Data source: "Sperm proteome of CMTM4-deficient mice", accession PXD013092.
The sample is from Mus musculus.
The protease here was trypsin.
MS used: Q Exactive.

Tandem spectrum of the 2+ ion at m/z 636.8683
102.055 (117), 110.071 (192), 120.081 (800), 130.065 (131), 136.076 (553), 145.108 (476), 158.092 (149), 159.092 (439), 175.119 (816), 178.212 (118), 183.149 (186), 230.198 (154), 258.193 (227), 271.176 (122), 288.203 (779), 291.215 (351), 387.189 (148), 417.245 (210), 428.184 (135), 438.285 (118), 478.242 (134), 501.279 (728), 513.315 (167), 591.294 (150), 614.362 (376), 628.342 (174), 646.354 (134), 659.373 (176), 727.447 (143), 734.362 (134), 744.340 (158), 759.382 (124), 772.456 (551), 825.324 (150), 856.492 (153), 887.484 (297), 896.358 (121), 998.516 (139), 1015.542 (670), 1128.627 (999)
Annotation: 102.06: Imm-E; 145.11: tag ion; 158.09: y1-NH3+; 175.12: y1+; 230.20: a1+; 258.19: b1+; 271.18: y2-NH3+; 288.20: y2+; 417.25: y3+; 501.28: b3+; 614.36: b4+; 659.37: y5+; 727.45: b5+; 772.46: y6+; 856.49: b6+; 887.48: y7+; 998.52: y8-NH3+; 1015.54: y8+
Peptide: (+144.10)-LQDLIEEIR 99%
PTMs: an iTRAQ 4-plex tag on the N-terminus
Chemical formula: C53[13C]3H97N14[15N]O18
Mass error: +1.1 ppm
Bond coverage: 8 of 8
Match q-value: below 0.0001
Species: Mus musculus
Precursor neutral mass: 1271.722 Da
Order taken from the database: none